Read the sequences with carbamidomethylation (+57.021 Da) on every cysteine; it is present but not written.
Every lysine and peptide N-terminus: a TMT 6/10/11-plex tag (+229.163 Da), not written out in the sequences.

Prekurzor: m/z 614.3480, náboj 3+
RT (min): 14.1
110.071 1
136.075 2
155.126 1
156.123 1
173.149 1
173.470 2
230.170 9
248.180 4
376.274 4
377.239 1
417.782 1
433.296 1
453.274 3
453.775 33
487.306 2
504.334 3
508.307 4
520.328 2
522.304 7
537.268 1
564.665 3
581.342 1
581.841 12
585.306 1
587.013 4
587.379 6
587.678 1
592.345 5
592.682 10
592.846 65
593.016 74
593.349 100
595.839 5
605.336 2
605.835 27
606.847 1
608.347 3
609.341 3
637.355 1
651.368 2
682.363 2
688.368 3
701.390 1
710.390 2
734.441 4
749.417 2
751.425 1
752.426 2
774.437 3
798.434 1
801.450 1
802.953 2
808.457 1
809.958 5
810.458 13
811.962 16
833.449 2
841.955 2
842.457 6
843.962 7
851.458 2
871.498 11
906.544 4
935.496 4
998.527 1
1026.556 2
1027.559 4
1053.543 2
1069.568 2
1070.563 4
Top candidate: GKFDHFM[Oxidation]QK (fairly confident, 90%)
Monoisotopic mass: 1840.0274 Da | Error: -2.8 ppm | Protein match: glutamine--fructose-6-phosphate transaminase (isomerizing) (CTHT_0003740, G0RZP9) | Protein positions: 389-397 | Organism: Chaetomium thermophilum | Stretches of unproven order: G1-D4
Explained peaks: {"H immonium": 110.071, "cleaved tag": 230.170, "y1": 376.274, "b4²⁺": 453.775, "y2-NH3": 487.306, "y2": 504.334, "b5²⁺": 522.304, "prec-CH4SO³⁺": 593.016, "prec-CH4SO³⁺ isotope": 593.349, "b6²⁺": 595.839, "prec-H2O³⁺": 608.347, "y3": 651.368, "y4-CH4SO": 734.441, "y4": 798.434, "y5-CH4SO": 871.498, "b4": 906.544, "y5": 935.496}

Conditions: The sample is from Thermochaetoides thermophila. Sample details: strain: CGMCC 3.17990; material: mycelium; medium: CCM medium; time: 3 days growth; temperature: 30, 50 and 55 °C mixed in one TMT set; fraction: 18. Enzyme: trypsin. Fragmentation by HCD; spectra measured on Q Exactive Plus.